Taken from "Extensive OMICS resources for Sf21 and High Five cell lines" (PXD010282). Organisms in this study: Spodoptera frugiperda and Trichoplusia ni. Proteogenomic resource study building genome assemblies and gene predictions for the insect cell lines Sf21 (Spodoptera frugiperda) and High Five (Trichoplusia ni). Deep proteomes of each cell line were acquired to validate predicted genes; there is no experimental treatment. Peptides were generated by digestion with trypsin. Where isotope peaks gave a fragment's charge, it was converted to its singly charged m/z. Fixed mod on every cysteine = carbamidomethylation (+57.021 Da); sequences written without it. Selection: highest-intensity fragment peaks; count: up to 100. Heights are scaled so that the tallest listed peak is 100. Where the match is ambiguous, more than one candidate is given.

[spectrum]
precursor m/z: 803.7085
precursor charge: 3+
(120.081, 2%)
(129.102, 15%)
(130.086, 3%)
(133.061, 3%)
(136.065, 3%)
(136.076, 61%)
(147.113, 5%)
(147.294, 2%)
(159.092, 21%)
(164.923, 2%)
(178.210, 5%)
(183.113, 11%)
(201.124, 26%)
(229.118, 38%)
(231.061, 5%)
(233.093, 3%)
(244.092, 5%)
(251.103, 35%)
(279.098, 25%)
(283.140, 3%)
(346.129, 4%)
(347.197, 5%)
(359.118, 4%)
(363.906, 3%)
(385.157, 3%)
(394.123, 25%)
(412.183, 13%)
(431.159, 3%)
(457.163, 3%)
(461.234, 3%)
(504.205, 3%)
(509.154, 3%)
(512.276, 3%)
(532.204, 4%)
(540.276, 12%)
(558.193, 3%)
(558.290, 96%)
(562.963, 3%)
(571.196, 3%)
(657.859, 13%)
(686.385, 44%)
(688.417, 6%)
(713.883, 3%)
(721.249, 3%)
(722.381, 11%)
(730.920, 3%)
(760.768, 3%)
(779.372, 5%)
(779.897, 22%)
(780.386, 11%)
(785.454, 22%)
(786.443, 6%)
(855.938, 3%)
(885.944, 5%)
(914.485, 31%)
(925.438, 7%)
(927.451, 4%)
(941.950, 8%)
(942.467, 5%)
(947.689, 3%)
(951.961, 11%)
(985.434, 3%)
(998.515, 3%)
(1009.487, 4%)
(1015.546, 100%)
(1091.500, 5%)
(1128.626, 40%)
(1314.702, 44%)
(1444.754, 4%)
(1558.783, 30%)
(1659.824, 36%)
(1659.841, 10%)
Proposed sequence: IDYDDQTN(deam)EWLTEVKPNAEK, probability 98%
Modifications: deamidation on N8 | Error: +0.7 ppm | Explained intensity: 84% | Cleavages seen: 16 of 19 | Precursor neutral mass: 2408.104 Da
Annotated peaks: 129.102 (y1-H2O+), 130.086 (y1-NH3+), 136.076 (imm. Y), 147.113 (y1+), 159.092 (imm. W), 201.124 (a2+), 229.118 (b2+), 231.061 (int(DD)), 244.092 (int(DQ)), 251.103 (int(DY-CO)), 279.098 (int(DY)), 283.140 (int(PNA)), 347.197 (y3+), 359.118 (int(DDQ)), 394.123 (int(DYD)), 412.183 (int(PNAE)), 431.159 (int(N(deam)EW)), 461.234 (y4+), 509.154 (int(DYDD)), 532.204 (int(TN(deam)EW)), 540.276 (y5-H2O+), 558.290 (y5+), 657.859 (y11++), 686.385 (y6+), 722.381 (y12++), 779.897 (y13++), 785.454 (y7+), 885.944 (y15-NH3++), 914.485 (y8+), 951.961 (y16++), 998.515 (y9-NH3+), 1009.487 (y17++), 1015.546 (y9+), 1128.626 (y10+), 1314.702 (y11+), 1558.783 (y13+), 1659.824 (y14+)